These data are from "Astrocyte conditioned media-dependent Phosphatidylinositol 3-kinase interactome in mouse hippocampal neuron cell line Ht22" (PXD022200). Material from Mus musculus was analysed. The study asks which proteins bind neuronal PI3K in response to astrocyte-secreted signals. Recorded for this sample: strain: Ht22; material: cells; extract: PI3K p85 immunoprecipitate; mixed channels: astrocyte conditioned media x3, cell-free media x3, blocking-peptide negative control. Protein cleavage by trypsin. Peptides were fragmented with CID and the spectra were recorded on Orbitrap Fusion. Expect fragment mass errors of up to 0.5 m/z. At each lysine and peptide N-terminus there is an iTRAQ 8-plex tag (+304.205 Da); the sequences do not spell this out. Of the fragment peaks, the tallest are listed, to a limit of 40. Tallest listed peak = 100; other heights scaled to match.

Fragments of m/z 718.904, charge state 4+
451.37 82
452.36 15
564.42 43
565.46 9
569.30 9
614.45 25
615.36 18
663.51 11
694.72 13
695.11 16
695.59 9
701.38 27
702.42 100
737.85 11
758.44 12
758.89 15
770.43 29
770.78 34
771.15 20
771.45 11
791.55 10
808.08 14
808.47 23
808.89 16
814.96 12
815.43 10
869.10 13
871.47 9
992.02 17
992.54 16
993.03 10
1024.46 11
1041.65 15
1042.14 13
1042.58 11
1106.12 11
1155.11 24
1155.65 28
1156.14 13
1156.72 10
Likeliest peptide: QMSDEELSQYLLQLVQVLK
Certainty: 90%
Chemical formula: C114[13C]14H214N30[15N]2O39S | Monoisotopic mass: 2871.5877 Da | Intensity explained: 33% | Protein: Phosphatidylinositol 4,5-bisphosphate 3-kinase catalytic subunit beta isoform (Pik3cb, Q8BTI9) | Residues: 623-641
Peak assignments: {"451.37": "y1", "663.51": "y3", "791.55": "y4", "1024.46": "b6", "758.44": "b10++", "814.96": "b11++", "871.47": "b12++", "992.02": "b14++", "1041.65": "b15++", "564.42": "y2 or b2", "1155.11": "b17++ or y17++", "452.36": "y1 isotope"}